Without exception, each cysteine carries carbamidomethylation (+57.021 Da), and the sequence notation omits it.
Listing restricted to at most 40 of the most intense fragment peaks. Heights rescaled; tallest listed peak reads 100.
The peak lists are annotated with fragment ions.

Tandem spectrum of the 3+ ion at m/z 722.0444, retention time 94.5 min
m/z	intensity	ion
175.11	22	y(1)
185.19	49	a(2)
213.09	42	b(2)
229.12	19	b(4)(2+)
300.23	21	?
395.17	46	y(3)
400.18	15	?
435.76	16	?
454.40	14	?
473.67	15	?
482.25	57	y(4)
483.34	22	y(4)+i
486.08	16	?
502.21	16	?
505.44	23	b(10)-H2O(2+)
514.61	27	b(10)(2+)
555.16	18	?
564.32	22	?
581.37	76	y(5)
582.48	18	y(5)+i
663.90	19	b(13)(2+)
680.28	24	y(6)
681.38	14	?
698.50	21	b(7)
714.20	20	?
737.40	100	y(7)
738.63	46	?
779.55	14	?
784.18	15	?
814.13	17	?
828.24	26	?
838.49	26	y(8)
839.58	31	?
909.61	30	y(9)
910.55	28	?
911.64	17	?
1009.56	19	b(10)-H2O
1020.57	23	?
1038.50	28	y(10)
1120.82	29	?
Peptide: VLEDAGIETVVEATGVVSGYR
Probability: 0.99
Modified residues: none | Chemical formula: C94H154N24O34 | Error: +2.5 ppm | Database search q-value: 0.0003 | Neutral mass: 2163.111 Da | Stretches of unproven order: V1-L2, E3-D4, A5-I7, E8-V10, G19-Y20

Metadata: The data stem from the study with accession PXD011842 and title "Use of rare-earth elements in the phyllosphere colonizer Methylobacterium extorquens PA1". Material from Methylorubrum extorquens PA1 was analysed. The sample: strain: PA1; material: bacterial cells. Protein digestion was performed with trypsin. Acquisition: HCD on Orbitrap Fusion. The fragment scans are low resolution (about ±0.5 m/z).